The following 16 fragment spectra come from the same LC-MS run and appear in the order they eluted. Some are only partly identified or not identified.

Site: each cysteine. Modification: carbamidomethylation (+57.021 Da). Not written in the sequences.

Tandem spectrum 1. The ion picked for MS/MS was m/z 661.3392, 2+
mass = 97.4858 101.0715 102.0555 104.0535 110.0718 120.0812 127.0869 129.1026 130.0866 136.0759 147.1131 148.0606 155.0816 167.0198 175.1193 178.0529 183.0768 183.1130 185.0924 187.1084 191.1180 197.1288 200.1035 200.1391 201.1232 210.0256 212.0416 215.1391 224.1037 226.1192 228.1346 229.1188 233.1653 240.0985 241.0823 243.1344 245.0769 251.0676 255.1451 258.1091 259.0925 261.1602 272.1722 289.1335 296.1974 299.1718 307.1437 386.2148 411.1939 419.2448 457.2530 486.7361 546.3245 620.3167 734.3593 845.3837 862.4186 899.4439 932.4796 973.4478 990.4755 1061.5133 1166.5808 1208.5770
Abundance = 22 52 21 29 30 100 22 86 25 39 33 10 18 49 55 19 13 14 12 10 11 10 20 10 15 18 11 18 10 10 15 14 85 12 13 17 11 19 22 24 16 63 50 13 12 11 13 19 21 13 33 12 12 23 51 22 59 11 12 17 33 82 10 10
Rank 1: IFAQQNYANPR - 99%
Measured neutral mass: 1320.664 Da
Interpreted peaks: 175.1193 y1+ | 272.1722 y2+ | 386.2148 y3+ | 457.2530 y4+ | 620.3167 y5+ | 734.3593 y6+ | 862.4186 y7+ | 990.4755 y8+ | 1061.5133 y9+ | 1208.5770 y10+ | 261.1602 b2+ | 255.1451 y2-NH3+ | 845.3837 y7-NH3+ | 973.4478 y8-NH3+ | 233.1653 a2+ | 200.1035 internal AQ | 101.0715 immonium Q | 120.0812 immonium F | 136.0759 immonium Y

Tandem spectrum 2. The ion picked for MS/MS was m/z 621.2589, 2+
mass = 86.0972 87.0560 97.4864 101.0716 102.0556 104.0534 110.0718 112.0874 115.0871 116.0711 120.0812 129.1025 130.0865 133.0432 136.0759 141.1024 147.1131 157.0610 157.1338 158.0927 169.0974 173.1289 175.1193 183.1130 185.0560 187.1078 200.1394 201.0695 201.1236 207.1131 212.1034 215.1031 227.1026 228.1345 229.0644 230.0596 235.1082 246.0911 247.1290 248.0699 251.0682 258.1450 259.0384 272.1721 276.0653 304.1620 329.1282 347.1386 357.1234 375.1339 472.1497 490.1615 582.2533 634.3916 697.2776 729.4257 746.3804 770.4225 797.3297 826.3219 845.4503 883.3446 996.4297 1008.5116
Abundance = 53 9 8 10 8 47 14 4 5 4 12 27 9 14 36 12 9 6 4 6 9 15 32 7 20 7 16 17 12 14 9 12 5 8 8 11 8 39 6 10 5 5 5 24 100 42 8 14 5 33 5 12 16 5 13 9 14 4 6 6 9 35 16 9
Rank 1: MNLGEDYDER - 99%
Measured neutral mass: 1240.503 Da
Interpreted peaks: 175.1193 y1+ | 304.1620 y2+ | 582.2533 y4+ | 697.2776 y5+ | 826.3219 y6+ | 883.3446 y7+ | 996.4297 y8+ | 246.0911 b2+ | 158.0927 y1-NH3+ | 229.0644 b2-NH3+ | 86.0972 immonium L/I | 87.0560 immonium N | 102.0556 immonium E | 104.0534 immonium M | 112.0874 immonium R-NH3 | 136.0759 immonium Y

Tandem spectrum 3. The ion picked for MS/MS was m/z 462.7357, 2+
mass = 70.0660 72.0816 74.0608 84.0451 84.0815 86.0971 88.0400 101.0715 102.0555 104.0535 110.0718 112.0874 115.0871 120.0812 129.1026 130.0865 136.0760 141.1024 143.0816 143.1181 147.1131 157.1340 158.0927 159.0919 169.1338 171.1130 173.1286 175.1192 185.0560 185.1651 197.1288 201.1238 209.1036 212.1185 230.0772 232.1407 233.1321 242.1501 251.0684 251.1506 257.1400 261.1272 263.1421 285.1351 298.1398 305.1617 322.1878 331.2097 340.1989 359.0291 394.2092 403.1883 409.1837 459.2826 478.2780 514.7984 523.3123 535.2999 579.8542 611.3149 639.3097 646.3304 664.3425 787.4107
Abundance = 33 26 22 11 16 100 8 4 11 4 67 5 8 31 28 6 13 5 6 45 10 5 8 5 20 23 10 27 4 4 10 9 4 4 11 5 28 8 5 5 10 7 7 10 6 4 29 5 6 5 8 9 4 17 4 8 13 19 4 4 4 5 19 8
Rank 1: M(ox)LEGFVGR - 95%
Measured neutral mass: 923.457 Da
Interpreted peaks: 175.1192 y1+ | 232.1407 y2+ | 331.2097 y3+ | 478.2780 y4+ | 535.2999 y5+ | 664.3425 y6+ | 261.1272 b2+ | 158.0927 y1-NH3+ | 646.3304 y6-H2O+ | 197.1288 b2-CH4SO+ | 233.1321 a2+ | 72.0816 immonium V | 84.0451 immonium E-H2O | 86.0971 immonium L/I | 102.0555 immonium E | 104.0535 immonium M | 112.0874 immonium R-NH3 | 120.0812 immonium F

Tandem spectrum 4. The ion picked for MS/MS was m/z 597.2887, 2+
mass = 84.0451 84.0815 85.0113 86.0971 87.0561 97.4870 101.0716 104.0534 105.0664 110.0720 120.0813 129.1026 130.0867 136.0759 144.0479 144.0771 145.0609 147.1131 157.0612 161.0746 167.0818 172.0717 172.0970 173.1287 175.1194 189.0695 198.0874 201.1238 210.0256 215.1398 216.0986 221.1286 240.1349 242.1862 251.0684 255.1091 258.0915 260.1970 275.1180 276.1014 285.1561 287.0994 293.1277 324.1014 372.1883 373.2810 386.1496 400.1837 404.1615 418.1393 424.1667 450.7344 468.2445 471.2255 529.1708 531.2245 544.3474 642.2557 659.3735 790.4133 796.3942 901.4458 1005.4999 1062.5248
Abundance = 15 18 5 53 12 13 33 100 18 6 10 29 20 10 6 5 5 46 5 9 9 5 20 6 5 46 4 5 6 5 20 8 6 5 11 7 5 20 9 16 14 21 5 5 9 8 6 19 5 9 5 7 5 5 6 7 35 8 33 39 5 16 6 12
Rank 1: MGSQMDGNLLK - 99%
Measured neutral mass: 1192.563 Da
Interpreted peaks: 147.1131 y1+ | 260.1970 y2+ | 373.2810 y3+ | 544.3474 y5+ | 659.3735 y6+ | 790.4133 y7+ | 1005.4999 y9+ | 1062.5248 y10+ | 189.0695 b2+ | 276.1014 b3+ | 404.1615 b4+ | 129.1026 y1-H2O+ | 130.0867 y1-NH3+ | 242.1862 y2-H2O+ | 901.4458 y8-NH3+ | 450.7344 y8-H2O++ | 258.0915 b3-H2O+ | 386.1496 b4-H2O+ | 161.0746 a2+ | 144.0771 internal GN-CO | 145.0609 internal GS | 172.0717 internal GN | 198.0874 internal SQ-H2O | 216.0986 internal SQ | 285.1561 internal GNL | 287.0994 internal DGN | 400.1837 internal DGNL | 418.1393 internal MDGN | 84.0451 immonium Q-NH3 | 84.0815 immonium K-NH3 | 86.0971 immonium L/I | 87.0561 immonium N | 101.0716 immonium Q | 104.0534 immonium M

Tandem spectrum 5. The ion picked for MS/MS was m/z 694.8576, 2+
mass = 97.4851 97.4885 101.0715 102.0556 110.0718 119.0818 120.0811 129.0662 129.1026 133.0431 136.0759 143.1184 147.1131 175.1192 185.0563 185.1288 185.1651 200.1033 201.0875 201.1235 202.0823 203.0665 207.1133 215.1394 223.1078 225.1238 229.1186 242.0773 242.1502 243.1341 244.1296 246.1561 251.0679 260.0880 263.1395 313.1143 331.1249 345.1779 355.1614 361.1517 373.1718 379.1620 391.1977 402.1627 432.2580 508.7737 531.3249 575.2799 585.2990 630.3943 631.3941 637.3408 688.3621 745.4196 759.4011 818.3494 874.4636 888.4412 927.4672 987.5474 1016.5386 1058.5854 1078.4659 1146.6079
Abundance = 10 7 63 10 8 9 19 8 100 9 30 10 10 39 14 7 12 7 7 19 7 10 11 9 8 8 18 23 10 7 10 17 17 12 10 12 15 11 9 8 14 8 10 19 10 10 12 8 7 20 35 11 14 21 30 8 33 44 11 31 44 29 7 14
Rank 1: no confident match
Measured neutral mass: 1387.701 Da

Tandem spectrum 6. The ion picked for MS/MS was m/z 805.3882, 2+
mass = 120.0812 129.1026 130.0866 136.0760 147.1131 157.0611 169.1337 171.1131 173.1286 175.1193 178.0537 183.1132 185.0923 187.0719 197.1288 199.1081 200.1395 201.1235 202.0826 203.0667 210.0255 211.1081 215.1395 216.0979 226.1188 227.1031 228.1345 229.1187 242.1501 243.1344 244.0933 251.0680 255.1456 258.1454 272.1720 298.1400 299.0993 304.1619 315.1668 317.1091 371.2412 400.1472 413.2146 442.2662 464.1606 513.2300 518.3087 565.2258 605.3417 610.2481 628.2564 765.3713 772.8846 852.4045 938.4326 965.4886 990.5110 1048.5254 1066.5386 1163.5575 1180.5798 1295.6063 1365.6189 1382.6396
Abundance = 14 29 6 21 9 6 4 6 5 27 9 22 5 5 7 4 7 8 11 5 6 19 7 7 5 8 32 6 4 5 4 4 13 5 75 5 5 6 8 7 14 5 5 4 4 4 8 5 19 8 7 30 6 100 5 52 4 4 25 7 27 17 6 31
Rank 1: not identified
Measured neutral mass: 1608.762 Da

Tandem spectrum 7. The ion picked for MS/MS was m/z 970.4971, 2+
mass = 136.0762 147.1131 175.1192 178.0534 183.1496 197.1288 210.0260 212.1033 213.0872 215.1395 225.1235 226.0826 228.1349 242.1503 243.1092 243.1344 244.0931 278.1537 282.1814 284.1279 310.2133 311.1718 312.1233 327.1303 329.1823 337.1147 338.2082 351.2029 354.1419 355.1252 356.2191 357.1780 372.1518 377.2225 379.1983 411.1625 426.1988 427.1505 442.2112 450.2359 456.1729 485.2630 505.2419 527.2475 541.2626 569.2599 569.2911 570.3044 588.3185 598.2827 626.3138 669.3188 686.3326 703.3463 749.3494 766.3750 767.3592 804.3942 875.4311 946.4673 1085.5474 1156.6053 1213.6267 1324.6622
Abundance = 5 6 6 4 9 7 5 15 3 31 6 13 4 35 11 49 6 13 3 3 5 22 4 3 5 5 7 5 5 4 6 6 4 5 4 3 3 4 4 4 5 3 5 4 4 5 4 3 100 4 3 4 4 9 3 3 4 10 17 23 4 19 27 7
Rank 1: unassigned
Measured neutral mass: 1938.980 Da

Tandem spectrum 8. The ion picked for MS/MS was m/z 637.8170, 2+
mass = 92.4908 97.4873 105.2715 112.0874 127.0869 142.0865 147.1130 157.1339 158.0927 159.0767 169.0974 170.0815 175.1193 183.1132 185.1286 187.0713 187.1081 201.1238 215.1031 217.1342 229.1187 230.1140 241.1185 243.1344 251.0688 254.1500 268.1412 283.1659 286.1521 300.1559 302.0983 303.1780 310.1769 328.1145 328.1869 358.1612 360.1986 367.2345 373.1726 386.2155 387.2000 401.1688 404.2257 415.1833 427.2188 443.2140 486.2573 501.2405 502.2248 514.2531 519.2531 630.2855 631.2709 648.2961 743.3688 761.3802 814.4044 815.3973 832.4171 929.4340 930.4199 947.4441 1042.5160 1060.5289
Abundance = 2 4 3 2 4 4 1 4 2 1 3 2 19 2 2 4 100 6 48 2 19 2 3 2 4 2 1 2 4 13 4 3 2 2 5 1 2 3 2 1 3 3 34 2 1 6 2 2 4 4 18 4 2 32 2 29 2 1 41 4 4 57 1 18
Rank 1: DVIDALEDTQR - 99%
Measured neutral mass: 1273.619 Da
Interpreted peaks: 175.1193 y1+ | 303.1780 y2+ | 404.2257 y3+ | 519.2531 y4+ | 648.2961 y5+ | 761.3802 y6+ | 832.4171 y7+ | 947.4441 y8+ | 1060.5289 y9+ | 215.1031 b2+ | 328.1869 b3+ | 443.2140 b4+ | 514.2531 b5+ | 158.0927 y1-NH3+ | 286.1521 y2-NH3+ | 386.2155 y3-H2O+ | 387.2000 y3-NH3+ | 501.2405 y4-H2O+ | 502.2248 y4-NH3+ | 630.2855 y5-H2O+ | 631.2709 y5-NH3+ | 743.3688 y6-H2O+ | 814.4044 y7-H2O+ | 815.3973 y7-NH3+ | 929.4340 y8-H2O+ | 930.4199 y8-NH3+ | 1042.5160 y9-H2O+ | 310.1769 b3-H2O+ | 187.1081 a2+ | 486.2573 a5+ | 157.1339 internal AL-CO | 159.0767 internal DA-CO | 185.1286 internal AL | 187.0713 internal DA | 201.1238 internal ID-CO | 229.1187 internal ID | 230.1140 internal TQ | 243.1344 internal LE | 300.1559 internal IDA | 358.1612 internal LED | 112.0874 immonium R-NH3

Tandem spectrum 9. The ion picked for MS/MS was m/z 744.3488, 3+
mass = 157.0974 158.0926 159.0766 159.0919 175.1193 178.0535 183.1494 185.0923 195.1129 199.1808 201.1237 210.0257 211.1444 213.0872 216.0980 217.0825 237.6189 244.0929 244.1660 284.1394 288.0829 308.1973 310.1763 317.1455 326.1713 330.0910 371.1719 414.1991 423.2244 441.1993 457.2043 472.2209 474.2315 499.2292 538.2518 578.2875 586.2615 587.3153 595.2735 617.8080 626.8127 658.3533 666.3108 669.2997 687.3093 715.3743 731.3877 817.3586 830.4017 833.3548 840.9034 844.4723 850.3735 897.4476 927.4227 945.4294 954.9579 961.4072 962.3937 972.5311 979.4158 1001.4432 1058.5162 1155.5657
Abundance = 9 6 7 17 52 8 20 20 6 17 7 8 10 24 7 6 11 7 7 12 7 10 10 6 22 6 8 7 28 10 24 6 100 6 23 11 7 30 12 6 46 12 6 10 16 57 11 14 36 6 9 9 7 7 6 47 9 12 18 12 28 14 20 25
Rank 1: no reliable match
Measured neutral mass: 2230.025 Da

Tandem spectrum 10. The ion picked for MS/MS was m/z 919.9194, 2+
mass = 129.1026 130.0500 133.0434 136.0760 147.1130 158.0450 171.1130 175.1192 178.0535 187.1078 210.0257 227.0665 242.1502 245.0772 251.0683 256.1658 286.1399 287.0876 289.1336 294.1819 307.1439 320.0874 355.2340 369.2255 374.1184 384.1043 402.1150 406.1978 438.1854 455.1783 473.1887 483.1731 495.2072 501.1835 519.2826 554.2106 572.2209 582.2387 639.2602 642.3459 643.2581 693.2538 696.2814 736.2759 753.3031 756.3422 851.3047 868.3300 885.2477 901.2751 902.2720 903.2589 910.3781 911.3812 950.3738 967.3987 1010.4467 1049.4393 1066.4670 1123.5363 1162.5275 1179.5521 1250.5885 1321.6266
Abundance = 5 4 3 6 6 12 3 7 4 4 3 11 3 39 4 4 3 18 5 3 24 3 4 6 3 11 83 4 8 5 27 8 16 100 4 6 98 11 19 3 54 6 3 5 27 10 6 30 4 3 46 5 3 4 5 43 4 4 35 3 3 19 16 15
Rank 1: ADDDVAALVVDNGSGMCK with an M+2 precursor - 99%
Measured neutral mass: 1837.824 Da (M+2 peak)
Interpreted peaks: 147.1130 y1+ | 307.1439 y2+ | 438.1854 y3+ | 495.2072 y4+ | 582.2387 y5+ | 639.2602 y6+ | 753.3031 y7+ | 868.3300 y8+ | 967.3987 y9+ | 1066.4670 y10+ | 1179.5521 y11+ | 1250.5885 y12+ | 1321.6266 y13+ | 129.1026 y1-H2O+ | 289.1336 y2-H2O+ | 736.2759 y7-NH3+ | 851.3047 y8-NH3+ | 950.3738 y9-NH3+ | 1049.4393 y10-NH3+ | 1162.5275 y11-NH3+ | 242.1502 internal VAA | 256.1658 internal AAL | 286.1399 internal DVA | 355.2340 internal VAAL | 133.0434 immonium C(cam)

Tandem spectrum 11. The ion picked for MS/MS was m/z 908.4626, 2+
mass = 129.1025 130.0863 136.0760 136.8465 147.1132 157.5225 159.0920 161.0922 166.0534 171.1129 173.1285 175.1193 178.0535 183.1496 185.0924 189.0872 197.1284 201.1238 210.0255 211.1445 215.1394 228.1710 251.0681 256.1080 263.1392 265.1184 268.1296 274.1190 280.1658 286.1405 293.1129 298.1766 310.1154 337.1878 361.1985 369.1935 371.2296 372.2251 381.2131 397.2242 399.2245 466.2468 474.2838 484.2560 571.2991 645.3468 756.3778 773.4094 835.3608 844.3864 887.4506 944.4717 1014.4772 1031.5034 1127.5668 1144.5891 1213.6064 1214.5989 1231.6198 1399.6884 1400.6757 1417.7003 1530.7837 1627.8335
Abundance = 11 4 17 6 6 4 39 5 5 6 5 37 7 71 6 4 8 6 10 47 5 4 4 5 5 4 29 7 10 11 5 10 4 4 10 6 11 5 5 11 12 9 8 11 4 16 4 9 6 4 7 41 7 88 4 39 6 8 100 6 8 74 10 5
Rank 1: SAPIWN(deam)LSGNQGNLWR with an M+2 precursor - 65%; else SAPIWNLSGNQGNLWR with an M+3 precursor - 25%
Measured neutral mass: 1814.911 Da (M+2 peak)
Interpreted peaks (first sequence): 175.1193 y1+ | 361.1985 y2+ | 474.2838 y3+ | 645.3468 y5+ | 773.4094 y6+ | 887.4506 y7+ | 944.4717 y8+ | 1031.5034 y9+ | 1144.5891 y10+ | 571.2991 y4-NH3+ | 756.3778 y6-NH3+ | 1014.4772 y9-NH3+ | 1127.5668 y10-NH3+ | 397.2242 internal PIW | 159.0920 immonium W

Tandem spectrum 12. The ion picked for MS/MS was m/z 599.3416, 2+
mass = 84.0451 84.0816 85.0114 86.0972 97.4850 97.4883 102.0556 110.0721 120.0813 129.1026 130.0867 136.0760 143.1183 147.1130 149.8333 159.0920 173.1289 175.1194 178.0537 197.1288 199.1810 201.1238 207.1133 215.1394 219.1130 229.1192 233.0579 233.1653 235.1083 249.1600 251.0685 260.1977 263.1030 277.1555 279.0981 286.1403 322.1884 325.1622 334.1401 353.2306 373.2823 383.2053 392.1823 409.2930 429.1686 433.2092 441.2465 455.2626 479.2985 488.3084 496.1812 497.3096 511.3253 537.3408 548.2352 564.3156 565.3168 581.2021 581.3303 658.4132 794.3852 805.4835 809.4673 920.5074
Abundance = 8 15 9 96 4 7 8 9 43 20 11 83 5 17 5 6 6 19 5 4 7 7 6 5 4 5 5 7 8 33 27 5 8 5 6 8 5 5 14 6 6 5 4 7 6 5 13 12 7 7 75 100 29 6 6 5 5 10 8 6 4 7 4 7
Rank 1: LYDFAVDLIK with an M+1 precursor - 80%
Measured neutral mass: 1196.669 Da (M+1 peak)
Interpreted peaks: 147.1130 y1+ | 260.1977 y2+ | 373.2823 y3+ | 488.3084 y4+ | 658.4132 y6+ | 805.4835 y7+ | 920.5074 y8+ | 277.1555 b2+ | 392.1823 b3+ | 129.1026 y1-H2O+ | 130.0867 y1-NH3+ | 249.1600 a2+ | 286.1403 internal AVD | 334.1401 internal DFA | 433.2092 internal DFAV | 84.0816 immonium K-NH3 | 86.0972 immonium L/I | 120.0813 immonium F | 136.0760 immonium Y

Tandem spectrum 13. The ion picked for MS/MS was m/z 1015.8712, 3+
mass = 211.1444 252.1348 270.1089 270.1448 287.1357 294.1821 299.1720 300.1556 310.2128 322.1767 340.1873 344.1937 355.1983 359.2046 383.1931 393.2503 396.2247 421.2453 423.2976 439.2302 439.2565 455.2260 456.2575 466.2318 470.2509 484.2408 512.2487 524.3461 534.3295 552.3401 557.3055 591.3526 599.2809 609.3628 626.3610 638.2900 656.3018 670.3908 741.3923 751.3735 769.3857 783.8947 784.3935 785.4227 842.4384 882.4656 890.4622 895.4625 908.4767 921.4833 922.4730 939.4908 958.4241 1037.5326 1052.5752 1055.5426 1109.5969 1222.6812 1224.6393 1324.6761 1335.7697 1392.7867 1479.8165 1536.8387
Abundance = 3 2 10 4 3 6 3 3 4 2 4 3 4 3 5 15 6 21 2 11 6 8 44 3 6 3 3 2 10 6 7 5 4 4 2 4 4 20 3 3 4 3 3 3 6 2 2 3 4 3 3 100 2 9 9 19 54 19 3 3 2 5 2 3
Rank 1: not identified
Measured neutral mass: 3044.592 Da

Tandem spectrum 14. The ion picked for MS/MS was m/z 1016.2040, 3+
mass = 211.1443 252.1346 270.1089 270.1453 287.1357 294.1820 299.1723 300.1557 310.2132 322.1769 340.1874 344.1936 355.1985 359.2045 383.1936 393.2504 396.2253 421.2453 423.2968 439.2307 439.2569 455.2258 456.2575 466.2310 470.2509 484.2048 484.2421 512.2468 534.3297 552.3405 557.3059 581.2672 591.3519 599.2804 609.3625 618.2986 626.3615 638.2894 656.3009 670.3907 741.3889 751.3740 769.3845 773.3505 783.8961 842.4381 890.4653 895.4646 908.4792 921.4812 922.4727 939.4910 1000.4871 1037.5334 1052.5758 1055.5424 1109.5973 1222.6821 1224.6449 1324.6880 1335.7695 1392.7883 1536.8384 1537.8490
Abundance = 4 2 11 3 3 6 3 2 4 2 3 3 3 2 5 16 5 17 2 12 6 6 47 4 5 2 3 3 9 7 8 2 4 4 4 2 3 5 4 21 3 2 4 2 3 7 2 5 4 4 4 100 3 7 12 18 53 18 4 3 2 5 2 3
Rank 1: no reliable match
Measured neutral mass: 3045.590 Da

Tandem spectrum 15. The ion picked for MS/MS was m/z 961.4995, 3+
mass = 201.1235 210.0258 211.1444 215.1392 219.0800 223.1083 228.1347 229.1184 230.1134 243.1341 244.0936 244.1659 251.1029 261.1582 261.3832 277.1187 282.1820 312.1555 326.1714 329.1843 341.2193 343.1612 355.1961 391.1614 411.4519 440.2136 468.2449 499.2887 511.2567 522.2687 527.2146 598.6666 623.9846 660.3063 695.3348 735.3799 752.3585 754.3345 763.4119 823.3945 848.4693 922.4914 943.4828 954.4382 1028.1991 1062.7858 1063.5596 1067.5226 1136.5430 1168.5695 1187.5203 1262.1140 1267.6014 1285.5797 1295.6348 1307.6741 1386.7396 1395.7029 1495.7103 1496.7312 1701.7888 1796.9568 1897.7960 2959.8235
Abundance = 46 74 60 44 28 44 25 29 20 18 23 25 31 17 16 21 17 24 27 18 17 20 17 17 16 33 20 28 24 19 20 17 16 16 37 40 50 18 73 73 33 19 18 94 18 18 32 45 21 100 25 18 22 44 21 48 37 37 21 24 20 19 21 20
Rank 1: ASNTAEVHFDNVPIPVENVLGGVGNGFK with an M+1 precursor - 60%
Measured neutral mass: 2881.477 Da (M+1 peak)
Interpreted peaks: 522.2687 y5+ | 735.3799 y8+ | 848.4693 y9+ | 1386.7396 y14+ | 1285.5797 b12+ | 1495.7103 b14+

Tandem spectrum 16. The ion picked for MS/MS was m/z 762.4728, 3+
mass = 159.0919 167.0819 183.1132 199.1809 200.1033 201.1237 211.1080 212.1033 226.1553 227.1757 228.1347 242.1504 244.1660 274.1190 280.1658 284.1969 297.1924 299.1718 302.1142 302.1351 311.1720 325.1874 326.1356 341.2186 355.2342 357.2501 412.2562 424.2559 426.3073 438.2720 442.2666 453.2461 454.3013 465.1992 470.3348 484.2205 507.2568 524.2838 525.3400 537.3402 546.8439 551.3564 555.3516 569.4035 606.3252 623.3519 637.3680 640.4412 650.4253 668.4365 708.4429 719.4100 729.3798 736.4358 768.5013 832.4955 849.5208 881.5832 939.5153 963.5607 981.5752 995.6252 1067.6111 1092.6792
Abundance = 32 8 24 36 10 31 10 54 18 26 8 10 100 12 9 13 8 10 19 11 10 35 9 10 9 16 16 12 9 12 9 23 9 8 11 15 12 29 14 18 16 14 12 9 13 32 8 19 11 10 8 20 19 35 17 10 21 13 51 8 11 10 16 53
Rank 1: GGLGLGVVGLASLVRPAAAPRVVR - 40%
Measured neutral mass: 2284.397 Da
Interpreted peaks: 1092.6792 y10+ | 546.8439 y10++ | 228.1347 b3+ | 981.5752 b12+ | 963.5607 b12-H2O+

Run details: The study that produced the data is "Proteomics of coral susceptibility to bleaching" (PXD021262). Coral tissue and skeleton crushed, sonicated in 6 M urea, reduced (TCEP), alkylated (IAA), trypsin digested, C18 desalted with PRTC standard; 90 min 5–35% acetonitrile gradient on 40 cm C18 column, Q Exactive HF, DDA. Sample conditions: organism: Montipora capitata; material: coral tissue and skeletal matrix. The digest was prepared with trypsin. Peptides were fragmented with HCD.